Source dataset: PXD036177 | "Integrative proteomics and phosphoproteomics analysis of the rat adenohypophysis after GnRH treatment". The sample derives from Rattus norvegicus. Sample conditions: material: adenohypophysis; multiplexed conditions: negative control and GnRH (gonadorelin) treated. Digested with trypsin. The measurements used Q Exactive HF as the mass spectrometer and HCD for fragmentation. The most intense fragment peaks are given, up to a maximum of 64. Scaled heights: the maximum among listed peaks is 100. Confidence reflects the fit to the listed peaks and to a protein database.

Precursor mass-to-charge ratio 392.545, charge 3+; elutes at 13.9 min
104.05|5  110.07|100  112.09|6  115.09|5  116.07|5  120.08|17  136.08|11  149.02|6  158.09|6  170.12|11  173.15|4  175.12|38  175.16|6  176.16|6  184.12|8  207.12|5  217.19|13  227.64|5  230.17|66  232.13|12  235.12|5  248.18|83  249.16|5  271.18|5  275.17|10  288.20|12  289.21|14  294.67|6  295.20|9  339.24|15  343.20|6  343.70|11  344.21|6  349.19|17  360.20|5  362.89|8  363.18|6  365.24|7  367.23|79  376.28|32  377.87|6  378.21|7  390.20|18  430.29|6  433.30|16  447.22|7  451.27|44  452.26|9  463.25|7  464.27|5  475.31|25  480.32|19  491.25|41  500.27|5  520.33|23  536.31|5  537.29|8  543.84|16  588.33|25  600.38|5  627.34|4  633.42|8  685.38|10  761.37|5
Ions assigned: imm. H 110.07, imm. R-NH3 112.09, imm. Y 136.08, y1-NH3 158.09, y1 175.12, whole tag 230.17, y2-NH3 271.18, y2 288.20, y4++ 294.67, y5++ 343.20, b4++ 363.18, b1 390.20, y3 451.27, a2 463.25, b2 491.25, y4 588.33, y5 685.38
Proposed peptide: [+229.1629]-C[+57.0215]TPHYIR
Certainty: 0.99
Chemical formula: C49[13C]4H83N14[15N]O13S
Calculated monoisotopic mass: 1174.6120 Da